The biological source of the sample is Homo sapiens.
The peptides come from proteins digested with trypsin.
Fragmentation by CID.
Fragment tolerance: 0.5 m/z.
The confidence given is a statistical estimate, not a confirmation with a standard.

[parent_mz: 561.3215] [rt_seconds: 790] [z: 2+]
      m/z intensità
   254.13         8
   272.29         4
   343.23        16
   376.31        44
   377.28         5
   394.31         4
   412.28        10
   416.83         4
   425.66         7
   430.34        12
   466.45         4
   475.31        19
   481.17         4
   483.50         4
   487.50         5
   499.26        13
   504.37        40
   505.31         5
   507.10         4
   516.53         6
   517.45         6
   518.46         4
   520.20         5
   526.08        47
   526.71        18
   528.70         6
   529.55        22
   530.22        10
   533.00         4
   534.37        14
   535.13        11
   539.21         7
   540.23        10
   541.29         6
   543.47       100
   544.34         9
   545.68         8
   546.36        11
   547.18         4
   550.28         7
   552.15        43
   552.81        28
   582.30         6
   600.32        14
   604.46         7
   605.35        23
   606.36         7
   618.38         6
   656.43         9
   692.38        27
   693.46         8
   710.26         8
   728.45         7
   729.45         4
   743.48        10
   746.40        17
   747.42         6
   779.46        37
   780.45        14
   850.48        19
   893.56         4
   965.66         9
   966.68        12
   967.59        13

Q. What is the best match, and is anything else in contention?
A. ATVASSTQK[TMT6plex]
Match probability: 0.99
Also possible: none close

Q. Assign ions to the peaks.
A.
  376.31 y1 +K[TMT6plex]
  504.37 y2 +Q
  605.35 y3 +T
  692.38 y4 +S
  779.46 y5 +S
  850.48 y6 +A
  475.31 y7++ +V
  526.08 y8++ +T
  272.29 b3 +ATV
  343.23 b4 +A
  430.34 b5 +S
  618.38 b7 +ST
  746.40 b8 +Q
  254.13 b3-H2O
  412.28 b5-H2O
  499.26 b6-H2O
  600.32 b7-H2O
  728.45 b8-H2O
  552.15 precursor-H2O++
  377.28 y1 isotope
  505.31 y2 isotope
  606.36 y3 isotope
  693.46 y4 isotope
  747.42 b8 isotope
  780.45 y5 isotope

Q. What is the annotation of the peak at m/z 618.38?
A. m/z 618.38, ion b7, the first 7 residues (ATVASST), charge 1+.

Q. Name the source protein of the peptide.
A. Septin-9 (SEPTIN9, Q9UHD8), residues 54 to 62.